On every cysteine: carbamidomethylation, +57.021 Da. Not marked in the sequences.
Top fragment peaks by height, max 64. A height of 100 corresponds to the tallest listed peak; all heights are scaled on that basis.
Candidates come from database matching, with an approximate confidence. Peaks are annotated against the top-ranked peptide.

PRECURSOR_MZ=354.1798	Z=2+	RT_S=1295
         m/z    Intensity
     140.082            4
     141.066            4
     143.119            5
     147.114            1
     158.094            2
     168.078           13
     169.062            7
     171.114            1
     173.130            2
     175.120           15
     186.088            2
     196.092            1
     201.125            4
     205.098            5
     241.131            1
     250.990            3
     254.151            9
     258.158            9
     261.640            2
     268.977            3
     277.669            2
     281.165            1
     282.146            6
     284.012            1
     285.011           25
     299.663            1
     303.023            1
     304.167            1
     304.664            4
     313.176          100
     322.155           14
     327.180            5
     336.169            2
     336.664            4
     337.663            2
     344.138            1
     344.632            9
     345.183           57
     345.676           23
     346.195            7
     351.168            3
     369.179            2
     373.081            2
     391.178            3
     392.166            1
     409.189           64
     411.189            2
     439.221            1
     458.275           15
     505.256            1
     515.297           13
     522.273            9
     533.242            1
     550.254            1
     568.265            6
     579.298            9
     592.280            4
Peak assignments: y1 (175.120); y2 (322.155); y3 (409.189); y4 (522.273); y4^2 (261.640); y5 (579.298); b2 (186.088); b5 (533.242); y2-CH4SO (258.158); y3-H2O (391.178); y3-NH3 (392.166); y4-CH4SO (458.275); y5-CH4SO (515.297); b2-H2O (168.078); b2-NH3 (169.062); b3-H2O (281.165); b3-NH3 (282.146); b4-NH3 (369.179); a2 (158.094)
Interpretation: QGLSM[+15.9949]R
Conf.: 99%
Competing matches: none
Modifications: oxidation on M5 | Molecular formula: C27H50N10O10S | Calculated mass: 706.3432 Da | Share of listed intensity explained: 38% | Measured neutral mass: 706.345 Da

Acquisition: The sample was sourced from Homo sapiens. The peptides come from proteins digested with trypsin. The data were collected using HCD fragmentation.